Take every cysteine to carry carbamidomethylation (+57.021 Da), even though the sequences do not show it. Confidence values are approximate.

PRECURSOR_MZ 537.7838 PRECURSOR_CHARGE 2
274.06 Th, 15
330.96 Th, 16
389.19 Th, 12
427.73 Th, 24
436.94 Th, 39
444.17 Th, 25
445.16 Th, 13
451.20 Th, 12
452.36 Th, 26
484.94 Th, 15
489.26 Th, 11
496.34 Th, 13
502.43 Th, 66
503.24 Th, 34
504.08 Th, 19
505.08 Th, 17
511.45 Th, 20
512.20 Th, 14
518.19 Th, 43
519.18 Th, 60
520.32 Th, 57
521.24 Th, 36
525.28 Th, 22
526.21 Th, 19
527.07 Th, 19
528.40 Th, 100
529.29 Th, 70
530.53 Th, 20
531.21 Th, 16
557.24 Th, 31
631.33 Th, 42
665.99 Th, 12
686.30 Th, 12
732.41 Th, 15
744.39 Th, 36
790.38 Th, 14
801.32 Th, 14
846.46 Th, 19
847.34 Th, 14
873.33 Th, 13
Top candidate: AMQLIEDVR
Posterior probability: 99%
Modifications: none; Chemical formula: C45H79N13O15S; Precursor error: -0.8 ppm; Share of listed intensity explained: 42%; Bonds covered: 7 of 8; Neutral mass: 1073.553 Da; Order taken from the database: V8-R9
Assigned peaks:
  274.06 y2
  389.19 y3
  518.19 y4
  631.33 y5
  744.39 y6
  436.94 y7++
  502.43 y8++
  330.96 b3
  444.17 b4
  557.24 b5
  686.30 b6
  801.32 b7
  528.40 prec-H2O++

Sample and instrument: The digest was prepared with trypsin. Fragmentation = CID. Low-resolution MS/MS; allow 0.5 m/z on fragment masses.